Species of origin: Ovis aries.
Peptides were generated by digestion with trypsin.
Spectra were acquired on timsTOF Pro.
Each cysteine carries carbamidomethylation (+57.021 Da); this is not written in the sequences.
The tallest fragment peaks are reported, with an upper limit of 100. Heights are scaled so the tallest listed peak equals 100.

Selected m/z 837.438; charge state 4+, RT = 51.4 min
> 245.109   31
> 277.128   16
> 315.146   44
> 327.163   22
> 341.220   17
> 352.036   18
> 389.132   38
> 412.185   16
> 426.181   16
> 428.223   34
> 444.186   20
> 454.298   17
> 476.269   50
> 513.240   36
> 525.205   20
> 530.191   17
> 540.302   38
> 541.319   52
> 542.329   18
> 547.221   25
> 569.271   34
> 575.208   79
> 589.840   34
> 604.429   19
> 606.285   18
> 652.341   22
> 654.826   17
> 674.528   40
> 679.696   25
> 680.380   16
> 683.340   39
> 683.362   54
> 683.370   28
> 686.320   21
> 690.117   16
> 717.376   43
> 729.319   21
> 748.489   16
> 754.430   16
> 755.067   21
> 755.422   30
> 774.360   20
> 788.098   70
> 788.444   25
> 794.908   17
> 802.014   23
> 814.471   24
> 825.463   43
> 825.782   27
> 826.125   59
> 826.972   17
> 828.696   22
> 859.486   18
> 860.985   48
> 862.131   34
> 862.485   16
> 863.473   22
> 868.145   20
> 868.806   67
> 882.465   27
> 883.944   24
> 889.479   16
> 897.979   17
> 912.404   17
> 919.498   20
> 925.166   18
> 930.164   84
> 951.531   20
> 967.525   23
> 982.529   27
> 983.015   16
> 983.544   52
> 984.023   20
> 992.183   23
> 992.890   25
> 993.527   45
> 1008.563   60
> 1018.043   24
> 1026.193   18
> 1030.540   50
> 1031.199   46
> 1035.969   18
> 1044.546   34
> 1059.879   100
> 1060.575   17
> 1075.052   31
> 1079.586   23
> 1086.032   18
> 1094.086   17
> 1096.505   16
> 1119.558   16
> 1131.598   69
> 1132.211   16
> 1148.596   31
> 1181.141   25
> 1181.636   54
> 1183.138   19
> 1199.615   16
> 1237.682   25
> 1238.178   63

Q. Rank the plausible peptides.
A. GLSDGEWQLVLNAWGKVEADVAGHGQEVLIR
Assignment confidence: 99%

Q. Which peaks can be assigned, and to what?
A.
* 930.164 = y25^3
* 1131.598 = y21^2
* 1238.178 = y23^2 isotope
* 1008.563 = y9
* 1181.636 = y22^2 isotope
* 1030.540 = y28^3
* 476.269 = y8^2
* 860.985 = y16^2
* 315.146 = internal AWG
* 825.463 = y23^3
* 540.302 = y10^2
* 389.132 = internal SDGE
* 589.840 = y11^2
* 1075.052 = y20^2
* 982.529 = y18^2
* 1237.682 = y23^2
* 1181.141 = y22^2
* 814.471 = y7
* 1018.043 = y19^2
* 992.183 = y27^3
* 1079.586 = y10
* 444.186 = internal EWQ
* 868.145 = y24^3
* 951.531 = y8
* 341.220 = internal QLV
* 794.908 = y29^4
* 426.181 = internal EWQ-H2O
* 889.479 = y17^2
* 983.015 = b18-H2O^2
* 412.185 = b5-H2O